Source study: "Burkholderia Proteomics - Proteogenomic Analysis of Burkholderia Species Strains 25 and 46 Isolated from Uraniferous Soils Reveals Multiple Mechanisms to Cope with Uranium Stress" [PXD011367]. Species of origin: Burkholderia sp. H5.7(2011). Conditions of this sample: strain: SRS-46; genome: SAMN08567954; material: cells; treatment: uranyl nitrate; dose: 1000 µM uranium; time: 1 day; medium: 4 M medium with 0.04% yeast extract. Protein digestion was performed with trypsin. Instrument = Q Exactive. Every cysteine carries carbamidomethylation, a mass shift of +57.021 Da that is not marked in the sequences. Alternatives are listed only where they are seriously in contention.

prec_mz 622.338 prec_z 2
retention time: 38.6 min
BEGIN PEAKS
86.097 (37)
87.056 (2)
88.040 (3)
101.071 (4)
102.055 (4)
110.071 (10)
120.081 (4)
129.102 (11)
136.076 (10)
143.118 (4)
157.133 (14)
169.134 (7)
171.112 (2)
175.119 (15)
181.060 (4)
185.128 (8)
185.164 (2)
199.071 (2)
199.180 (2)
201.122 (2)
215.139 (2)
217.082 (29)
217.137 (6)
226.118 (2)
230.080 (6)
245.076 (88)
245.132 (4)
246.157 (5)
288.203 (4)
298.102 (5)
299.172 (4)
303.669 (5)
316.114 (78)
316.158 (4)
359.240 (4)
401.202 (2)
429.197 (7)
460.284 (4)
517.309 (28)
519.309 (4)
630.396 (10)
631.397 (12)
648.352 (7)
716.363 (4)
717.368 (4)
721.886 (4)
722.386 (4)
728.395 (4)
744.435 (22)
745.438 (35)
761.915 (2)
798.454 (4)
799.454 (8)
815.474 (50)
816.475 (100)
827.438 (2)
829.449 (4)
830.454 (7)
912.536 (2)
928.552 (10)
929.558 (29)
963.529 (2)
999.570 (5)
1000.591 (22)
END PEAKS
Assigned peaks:
175.119	y1
246.157	y2
359.240	y3
460.284	y4
517.309	y5
630.396	y6
744.435	y7
815.474	y8
928.552	y9
245.076	b2
316.114	b3
429.197	b4
798.454	y8-NH3
298.102	b3-H2O
88.040	a1
217.082	a2
401.202	a4
143.118	LG-CO internal
157.133	AI-CO internal
171.112	LG internal
185.128	AI internal
215.139	TI internal
299.172	IAN internal
86.097	Imm-L/I
87.056	Imm-N
102.055	Imm-E
First choice: DEAIANLGTIAR
Match confidence: high
PTMs: none
Explained intensity: 56%
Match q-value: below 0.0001
Neutral mass: 1242.661 Da
Residues the ladder does not order: D1-E2